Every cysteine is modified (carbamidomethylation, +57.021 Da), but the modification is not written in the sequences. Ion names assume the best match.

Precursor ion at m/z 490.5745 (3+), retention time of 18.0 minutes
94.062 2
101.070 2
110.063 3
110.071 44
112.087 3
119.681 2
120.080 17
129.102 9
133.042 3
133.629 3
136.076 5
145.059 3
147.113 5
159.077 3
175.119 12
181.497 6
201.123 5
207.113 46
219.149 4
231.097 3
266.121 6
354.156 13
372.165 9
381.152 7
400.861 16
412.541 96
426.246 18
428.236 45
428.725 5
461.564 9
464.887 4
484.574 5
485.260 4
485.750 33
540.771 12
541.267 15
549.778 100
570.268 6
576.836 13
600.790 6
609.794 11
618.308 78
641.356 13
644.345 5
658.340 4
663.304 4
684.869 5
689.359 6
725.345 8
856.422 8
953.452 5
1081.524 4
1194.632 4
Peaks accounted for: 175.119 y1, 426.246 y4, 428.236 y7++, 485.750 y8++, 549.778 y9++, 618.308 y10++, 412.541 y10+++, 461.564 y11+++, 372.165 b3, 725.345 y6-NH3, 1081.524 y9-NH3, 540.771 y9-H2O++, 541.267 y9-NH3++, 609.794 y10-NH3++, 354.156 b3-H2O, 207.113 a2, 484.574 prec-H2O+++, 381.152 HQD internal, 101.070 immonium Q, 110.071 immonium H, 112.087 immonium R-NH3, 120.080 immonium F, 133.042 immonium C(cam)
ID: SFHQDLCRPGPR
Probability: 99%
Alternatives: none close
Elemental formula: C62H96N22O18S; Calculated monoisotopic mass: 1468.6994 Da; Precursor error: +1.6 ppm; Bonds covered: 7 of 11; From protein: Uncharacterized protein (TGME49_257430, A0A125YXV7); Protein positions: 1696-1707; Organism: Toxoplasma gondii; Measured neutral mass: 1468.702 Da

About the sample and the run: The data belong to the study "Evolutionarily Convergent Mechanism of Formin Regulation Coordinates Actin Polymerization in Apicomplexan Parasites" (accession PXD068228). Organism: Toxoplasma gondii ME49. Sample details: strain: ME49; extract: in-gel tryptic digest. The digesting enzyme was trypsin. Data acquired on Orbitrap Eclipse.